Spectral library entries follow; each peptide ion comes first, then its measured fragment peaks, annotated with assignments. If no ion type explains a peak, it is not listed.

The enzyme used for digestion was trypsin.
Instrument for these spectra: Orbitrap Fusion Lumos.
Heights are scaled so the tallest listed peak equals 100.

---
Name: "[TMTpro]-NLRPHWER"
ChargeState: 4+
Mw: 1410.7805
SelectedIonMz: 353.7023
ms2:
- [110.07, 44, "Imm-H"]
- [159.09, 56, "Imm-W"]
- [175.12, 45, "y_1"]
- [207.12, 11, "int PH-CO"]
- [235.12, 8, "int PH"]
- [237.11, 36, "y_3-NH3^2"]
- [286.15, 12, "y_2-H2O"]
- [287.13, 6, "y_2-NH3"]
- [304.16, 66, "y_2"]
- [305.21, 21, "tag ion"]
- [314.15, 24, "y_4^2"]
- [344.72, 45, "b_3^2"]
- [362.68, 22, "y_5^2"]
- [393.25, 40, "b_4^2"]
- [419.26, 31, "b_1"]
- [432.22, 16, "y_6-NH3^2"]
- [440.73, 19, "y_6^2"]
- [461.78, 37, "b_5^2"]
- [473.21, 8, "y_3-NH3"]
- [490.24, 100, "y_3"]
- [497.27, 40, "y_7^2"]
- [532.34, 15, "b_2"]
- [627.30, 12, "y_4"]
- [671.42, 6, "b_3-NH3"]
- [724.35, 33, "y_5"]
Assignment confidence: 99%

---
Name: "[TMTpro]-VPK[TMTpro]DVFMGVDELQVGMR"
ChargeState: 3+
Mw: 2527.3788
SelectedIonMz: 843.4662
ms2:
- [305.21, 39, "tag ion"]
- [363.18, 11, "y_3"]
- [376.29, 39, "a_1"]
- [404.28, 100, "b_1"]
- [524.83, 27, "b_4^2"]
- [574.37, 21, "b_5^2"]
- [645.39, 9, "int PK[TMTpro]D"]
- [647.90, 15, "b_6^2"]
- [703.39, 11, "y_6"]
- [713.42, 17, "b_7^2"]
- [832.43, 45, "y_7"]
- [913.50, 13, "b_11^2"]
- [1063.06, 49, "y_16^2"]
- [1063.56, 83, "y_16^2+i"]
- [1103.55, 23, "y_10"]
- [1234.59, 9, "y_11"]
- [1381.65, 8, "y_12"]
Assignment confidence: 99%

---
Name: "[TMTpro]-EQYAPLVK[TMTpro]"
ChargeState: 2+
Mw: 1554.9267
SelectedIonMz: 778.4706
ms2:
- [211.14, 4, "int PL"]
- [305.21, 16, "tag ion"]
- [406.26, 8, "a_1"]
- [434.26, 49, "b_1"]
- [451.32, 64, "y_1"]
- [534.32, 9, "a_2"]
- [550.39, 33, "y_2"]
- [562.32, 45, "b_2"]
- [663.47, 6, "y_3"]
- [697.38, 21, "a_3"]
- [725.38, 56, "b_3"]
- [760.52, 100, "y_4"]
- [768.42, 13, "a_4"]
- [796.42, 75, "b_4"]
- [797.42, 76, "b_4+i"]
- [831.56, 20, "y_5"]
- [893.48, 4, "b_5"]
- [894.48, 4, "b_5+i"]
- [978.56, 4, "a_6"]
- [994.62, 7, "y_6"]
- [1006.55, 14, "b_6"]
- [1105.62, 13, "b_7"]
- [1122.69, 4, "y_7"]
Assignment confidence: 99%